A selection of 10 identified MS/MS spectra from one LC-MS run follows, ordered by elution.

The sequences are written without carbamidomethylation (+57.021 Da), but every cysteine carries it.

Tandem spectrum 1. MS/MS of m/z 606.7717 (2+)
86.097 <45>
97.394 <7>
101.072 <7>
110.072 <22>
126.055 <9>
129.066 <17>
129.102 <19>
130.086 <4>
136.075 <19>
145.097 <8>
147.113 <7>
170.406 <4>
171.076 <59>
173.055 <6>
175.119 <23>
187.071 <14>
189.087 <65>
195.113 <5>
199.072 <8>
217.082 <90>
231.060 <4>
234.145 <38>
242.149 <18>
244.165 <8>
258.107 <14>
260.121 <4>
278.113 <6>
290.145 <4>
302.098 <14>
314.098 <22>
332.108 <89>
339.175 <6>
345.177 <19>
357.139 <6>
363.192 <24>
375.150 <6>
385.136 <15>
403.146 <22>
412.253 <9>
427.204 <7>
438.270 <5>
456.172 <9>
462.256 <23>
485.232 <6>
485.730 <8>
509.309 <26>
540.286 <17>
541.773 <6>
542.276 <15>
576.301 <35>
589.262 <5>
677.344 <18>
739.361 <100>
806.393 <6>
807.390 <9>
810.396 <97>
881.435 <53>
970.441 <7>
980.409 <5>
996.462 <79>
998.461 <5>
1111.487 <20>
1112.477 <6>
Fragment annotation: 129.102: y(1)-H2O | 130.086: y(1)-NH3 | 136.075: immonium Y | 147.113: y(1) | 187.071: DA internal | 189.087: a(2) | 199.072: b(2)-H2O | 217.082: b(2) | 231.060: DD internal | 234.145: y(2) | 258.107: DAA internal | 278.113: YN internal | 302.098: DDA internal | 314.098: b(3)-H2O | 332.108: b(3) | 345.177: y(3)-H2O | 375.150: a(4) | 385.136: b(4)-H2O | 403.146: b(4) | 456.172: b(5)-H2O | 462.256: y(4) | 576.301: y(5) | 739.361: y(6) | 810.396: y(7) | 881.435: y(8) | 996.462: y(9) | 1111.487: y(10)
Suggested sequence: TDDAAYNVESK - confident, 99%
Chemical formula: C50H77N13O22

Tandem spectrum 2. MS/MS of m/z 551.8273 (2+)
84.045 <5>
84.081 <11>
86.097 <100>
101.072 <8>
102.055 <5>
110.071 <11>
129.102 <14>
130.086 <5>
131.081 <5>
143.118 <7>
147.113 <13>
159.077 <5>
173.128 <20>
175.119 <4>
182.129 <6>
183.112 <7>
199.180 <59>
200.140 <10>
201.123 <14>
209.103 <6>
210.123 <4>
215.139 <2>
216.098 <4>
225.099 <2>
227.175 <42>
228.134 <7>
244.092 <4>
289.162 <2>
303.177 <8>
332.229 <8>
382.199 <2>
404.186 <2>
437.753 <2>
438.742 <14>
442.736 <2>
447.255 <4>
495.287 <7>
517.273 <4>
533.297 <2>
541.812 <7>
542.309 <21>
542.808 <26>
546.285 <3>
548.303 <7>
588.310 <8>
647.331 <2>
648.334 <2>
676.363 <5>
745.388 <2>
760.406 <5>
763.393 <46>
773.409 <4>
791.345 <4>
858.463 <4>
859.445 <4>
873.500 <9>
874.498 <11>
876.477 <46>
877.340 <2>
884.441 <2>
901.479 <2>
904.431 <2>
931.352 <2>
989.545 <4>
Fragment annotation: 84.045: immonium Q-NH3 | 84.081: immonium K-NH3 | 86.097: immonium L/I | 101.072: immonium Q | 129.102: y(1)-H2O | 130.086: y(1)-NH3 | 147.113: y(1) | 173.128: IS-CO internal | 183.112: IS-H2O internal | 199.180: a(2) | 201.123: IS internal | 216.098: SQ internal | 227.175: b(2) | 332.229: y(3) | 382.199: y(7)²⁺ | 438.742: y(8)²⁺ | 447.255: y(4) | 495.287: y(9)²⁺ | 548.303: y(5) | 676.363: y(6) | 745.388: y(7)-H2O | 763.393: y(7) | 858.463: y(8)-H2O | 859.445: y(8)-NH3 | 876.477: y(8)
Suggested sequence: LLISQTDGKK - confident, 99%
Chemical formula: C48H87N13O16

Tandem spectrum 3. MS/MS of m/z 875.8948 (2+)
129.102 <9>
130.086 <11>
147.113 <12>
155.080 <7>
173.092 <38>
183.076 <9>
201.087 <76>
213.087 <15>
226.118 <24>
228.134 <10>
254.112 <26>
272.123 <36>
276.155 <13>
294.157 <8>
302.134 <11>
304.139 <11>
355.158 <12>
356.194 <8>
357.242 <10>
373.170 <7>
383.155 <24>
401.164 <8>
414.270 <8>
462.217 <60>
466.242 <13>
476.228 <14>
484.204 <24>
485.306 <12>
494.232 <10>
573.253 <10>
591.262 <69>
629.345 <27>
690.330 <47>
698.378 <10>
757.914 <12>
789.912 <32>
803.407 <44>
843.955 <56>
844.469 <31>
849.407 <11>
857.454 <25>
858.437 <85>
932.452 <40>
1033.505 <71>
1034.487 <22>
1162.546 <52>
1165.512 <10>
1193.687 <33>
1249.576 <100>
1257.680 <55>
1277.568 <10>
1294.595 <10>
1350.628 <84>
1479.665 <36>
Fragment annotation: 129.102: y(1)-H2O | 130.086: y(1)-NH3 | 147.113: y(1) | 173.092: a(2) | 183.076: b(2)-H2O | 201.087: b(2) | 254.112: b(3)-H2O | 272.123: b(3) | 276.155: y(2) | 302.134: AET internal | 373.170: a(4) | 383.155: b(4)-H2O | 401.164: b(4) | 462.217: y(4) | 484.204: b(5)-H2O | 573.253: y(5)-H2O | 591.262: y(5) | 690.330: y(6) | 803.407: y(7) | 932.452: y(8) | 1033.505: y(9) | 1162.546: y(10) | 1249.576: y(11) | 1350.628: y(12) | 1479.665: y(13)
Suggested sequence: EAAETSETELVEGEEK - confident, 99%
Chemical formula: C71H115N17O34

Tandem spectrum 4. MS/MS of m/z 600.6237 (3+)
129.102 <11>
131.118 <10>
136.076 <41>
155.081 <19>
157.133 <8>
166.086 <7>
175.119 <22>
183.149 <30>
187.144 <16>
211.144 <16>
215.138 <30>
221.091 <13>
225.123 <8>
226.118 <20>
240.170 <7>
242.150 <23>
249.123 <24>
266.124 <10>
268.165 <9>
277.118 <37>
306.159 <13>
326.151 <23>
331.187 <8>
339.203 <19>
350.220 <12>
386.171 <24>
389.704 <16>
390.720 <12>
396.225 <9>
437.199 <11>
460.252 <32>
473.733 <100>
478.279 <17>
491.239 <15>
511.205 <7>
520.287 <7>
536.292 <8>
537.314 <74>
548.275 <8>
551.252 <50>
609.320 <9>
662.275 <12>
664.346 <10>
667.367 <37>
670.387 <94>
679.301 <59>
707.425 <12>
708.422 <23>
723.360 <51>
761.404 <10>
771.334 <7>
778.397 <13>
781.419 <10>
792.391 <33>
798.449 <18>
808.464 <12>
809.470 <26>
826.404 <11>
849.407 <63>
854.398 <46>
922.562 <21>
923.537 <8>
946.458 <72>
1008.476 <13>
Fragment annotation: 175.119: y(1) | 268.165: PGL internal | 306.159: y(2) | 350.220: b(3) | 396.225: PGLQ internal | 437.199: y(3) | 473.733: y(8)²⁺ | 478.279: b(4) | 609.320: b(5) | 662.275: y(5)-NH3 | 679.301: y(5) | 723.360: b(7) | 792.391: y(6) | 826.404: a(8) | 849.407: y(7) | 854.398: b(8) | 946.458: y(8) | 1008.476: b(10)
Suggested sequence: VLHQMGGMPGLQNMMR - confident, 99%
Chemical formula: C74H126N24O20S4

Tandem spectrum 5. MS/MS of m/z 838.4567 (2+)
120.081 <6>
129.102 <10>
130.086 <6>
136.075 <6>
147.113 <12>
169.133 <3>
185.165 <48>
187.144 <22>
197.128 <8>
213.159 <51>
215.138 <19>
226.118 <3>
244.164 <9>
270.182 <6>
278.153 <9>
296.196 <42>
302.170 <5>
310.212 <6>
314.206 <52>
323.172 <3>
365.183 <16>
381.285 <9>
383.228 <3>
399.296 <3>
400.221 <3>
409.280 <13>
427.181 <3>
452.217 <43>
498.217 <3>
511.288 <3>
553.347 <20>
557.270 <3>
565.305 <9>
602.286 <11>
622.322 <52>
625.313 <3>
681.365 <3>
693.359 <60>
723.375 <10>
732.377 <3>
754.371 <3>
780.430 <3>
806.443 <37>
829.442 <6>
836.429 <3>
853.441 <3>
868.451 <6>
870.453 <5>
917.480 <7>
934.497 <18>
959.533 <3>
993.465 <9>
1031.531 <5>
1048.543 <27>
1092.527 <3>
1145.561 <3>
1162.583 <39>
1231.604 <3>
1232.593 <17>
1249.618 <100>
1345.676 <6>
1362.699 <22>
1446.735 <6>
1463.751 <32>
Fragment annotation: 129.102: y(1)-H2O | 130.086: y(1)-NH3 | 147.113: y(1) | 185.165: a(2) | 187.144: LT-CO internal | 197.128: LT-H2O internal | 213.159: b(2) | 215.138: LT internal | 278.153: y(2) | 296.196: b(3)-H2O | 302.170: TLS internal | 314.206: b(3) | 365.183: y(3) | 409.280: b(4)-H2O | 452.217: y(4) | 565.305: y(5) | 622.322: y(6) | 625.313: y(12)²⁺ | 693.359: y(7) | 723.375: y(14)-H2O²⁺ | 732.377: y(14)²⁺ | 806.443: y(8) | 829.442: p-H2O²⁺ | 853.441: b(8)-NH3 | 917.480: y(9)-NH3 | 934.497: y(9) | 1048.543: y(10) | 1145.561: y(11)-NH3 | 1162.583: y(11) | 1231.604: y(12)-H2O | 1232.593: y(12)-NH3 | 1249.618: y(12) | 1345.676: y(13)-NH3 | 1362.699: y(13) | 1446.735: y(14)-NH3 | 1463.751: y(14)
Suggested sequence: VLTLSNNQLAGLSSMK - confident, 99%
Chemical formula: C71H126N20O24S

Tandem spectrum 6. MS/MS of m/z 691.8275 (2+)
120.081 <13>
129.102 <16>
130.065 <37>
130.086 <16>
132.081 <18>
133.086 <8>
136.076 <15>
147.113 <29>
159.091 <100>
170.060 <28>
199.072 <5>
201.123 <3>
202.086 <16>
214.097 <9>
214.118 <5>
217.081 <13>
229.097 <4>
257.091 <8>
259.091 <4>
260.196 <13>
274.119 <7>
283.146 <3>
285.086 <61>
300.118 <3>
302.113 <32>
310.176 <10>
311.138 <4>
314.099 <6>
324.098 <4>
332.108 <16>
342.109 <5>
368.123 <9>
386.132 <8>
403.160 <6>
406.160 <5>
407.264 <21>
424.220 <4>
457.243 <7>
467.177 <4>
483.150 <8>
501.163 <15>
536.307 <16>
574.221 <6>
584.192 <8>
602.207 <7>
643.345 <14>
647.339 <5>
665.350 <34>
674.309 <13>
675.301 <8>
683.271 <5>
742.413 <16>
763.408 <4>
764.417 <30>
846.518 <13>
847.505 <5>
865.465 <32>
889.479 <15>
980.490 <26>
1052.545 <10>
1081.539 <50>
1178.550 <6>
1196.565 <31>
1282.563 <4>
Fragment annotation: 120.081: immonium F | 129.102: y(1)-H2O | 130.086: y(1)-NH3 | 147.113: y(1) | 159.091: immonium W | 199.072: DT-H2O internal | 201.123: TV internal | 217.081: DT internal | 259.091: EE internal | 260.196: y(2) | 274.119: a(2) | 302.113: b(2) | 314.099: DTD-H2O internal | 332.108: DTD internal | 403.160: b(3) | 406.160: EEF internal | 407.264: y(3) | 536.307: y(4) | 647.339: y(5)-H2O | 665.350: y(5) | 764.417: y(6) | 865.465: y(7) | 980.490: y(8) | 1081.539: y(9) | 1178.550: y(10)-H2O | 1196.565: y(10)
Suggested sequence: WDTDTVEEFLK - confident, 99%
Chemical formula: C63H91N13O22

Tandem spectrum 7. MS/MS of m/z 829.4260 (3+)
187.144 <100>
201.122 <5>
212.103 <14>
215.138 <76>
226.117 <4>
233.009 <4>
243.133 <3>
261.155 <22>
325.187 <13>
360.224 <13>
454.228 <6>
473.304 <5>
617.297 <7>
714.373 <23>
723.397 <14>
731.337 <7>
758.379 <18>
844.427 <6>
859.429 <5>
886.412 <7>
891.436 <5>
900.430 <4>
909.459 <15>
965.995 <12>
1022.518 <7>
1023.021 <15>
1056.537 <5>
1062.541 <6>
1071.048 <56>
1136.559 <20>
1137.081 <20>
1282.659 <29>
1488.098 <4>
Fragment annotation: 187.144: a(2) | 201.122: SL internal | 212.103: PN internal | 215.138: b(2) | 243.133: LE internal | 261.155: y(2) | 325.187: PNL internal | 360.224: y(3) | 454.228: PNLE internal | 473.304: y(4) | 723.397: y(6) | 731.337: PNLEYN internal | 844.427: y(14)²⁺ | 900.430: y(15)-NH3²⁺ | 1022.518: y(17)²⁺ | 1023.021: y(17)²⁺ M+1 | 1062.541: y(18)-NH3²⁺ | 1071.048: y(18)²⁺ | 1136.559: y(19)²⁺ | 1282.659: y(11)
Suggested sequence: TIMPNLEYNKPDFSLSYIVNK - probable, 90%
Chemical formula: C114H176N26O34S

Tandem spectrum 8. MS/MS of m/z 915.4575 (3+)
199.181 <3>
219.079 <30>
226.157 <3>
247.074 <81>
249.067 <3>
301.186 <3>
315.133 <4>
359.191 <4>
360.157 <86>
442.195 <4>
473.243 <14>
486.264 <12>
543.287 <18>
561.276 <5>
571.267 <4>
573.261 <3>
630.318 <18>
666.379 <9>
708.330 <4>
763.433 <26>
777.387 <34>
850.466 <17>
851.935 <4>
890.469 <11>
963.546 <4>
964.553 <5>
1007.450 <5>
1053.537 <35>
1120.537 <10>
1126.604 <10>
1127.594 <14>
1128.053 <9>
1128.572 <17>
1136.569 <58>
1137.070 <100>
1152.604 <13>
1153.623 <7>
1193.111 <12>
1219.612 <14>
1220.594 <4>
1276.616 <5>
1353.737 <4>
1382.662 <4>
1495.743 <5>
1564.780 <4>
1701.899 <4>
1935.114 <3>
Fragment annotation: 219.079: a(2) | 247.074: b(2) | 360.157: b(3) | 473.243: b(4) | 486.264: y(4) | 543.287: y(5) | 571.267: PSSDLA internal | 630.318: y(6) | 777.387: y(7) | 890.469: y(8) | 1053.537: y(9) | 1128.053: y(21)-NH3²⁺ | 1136.569: y(21)²⁺ | 1137.070: y(21)²⁺ M+1 | 1152.604: y(10) | 1193.111: y(22)²⁺
Suggested sequence: DMLLPSSDLAHNANLVYIFSGPNQK - probable, 90%
Chemical formula: C122H190N32O38S
Another precursor seems to contribute: ASGLFNLYISPPPLPKD (2+, m/z 915.00): 359.191: y(3) | 666.379: y(6) | 763.433: y(7) | 850.466: y(8) | 963.546: y(9) | 1126.604: y(10) | 1353.737: y(12)

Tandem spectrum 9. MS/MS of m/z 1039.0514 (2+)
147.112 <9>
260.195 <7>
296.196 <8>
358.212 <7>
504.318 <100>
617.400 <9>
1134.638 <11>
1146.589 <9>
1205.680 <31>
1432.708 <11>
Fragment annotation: 147.112: y(1) | 260.195: y(2) | 296.196: b(3)-H2O | 358.212: IPF internal | 504.318: y(4) | 617.400: y(5) | 1134.638: y(10) | 1205.680: y(11)
Suggested sequence: LSLCGNNLASSETIIPFLK - probable, 90%
Chemical formula: C92H153N23O29S

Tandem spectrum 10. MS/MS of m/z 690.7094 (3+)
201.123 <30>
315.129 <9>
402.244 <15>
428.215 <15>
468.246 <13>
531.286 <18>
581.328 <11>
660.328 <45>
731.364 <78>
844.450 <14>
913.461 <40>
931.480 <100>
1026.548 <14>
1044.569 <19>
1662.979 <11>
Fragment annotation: 201.123: a(2) | 315.129: GEQ internal | 402.244: y(3) | 428.215: LGEQ internal | 468.246: b(5)-H2O | 531.286: y(4) | 581.328: b(6)-H2O | 660.328: y(5) | 731.364: y(6) | 844.450: y(7) | 913.461: b(9) | 931.480: y(8) | 1026.548: b(10) | 1044.569: y(9)
Suggested sequence: EVTGVLGEQIISIAEELNR - probable, 90%
Chemical formula: C89H152N24O32

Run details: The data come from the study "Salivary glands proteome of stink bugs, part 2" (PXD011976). Origin (species): Nezara viridula. enzyme=trypsin. Instrument = Q Exactive Plus.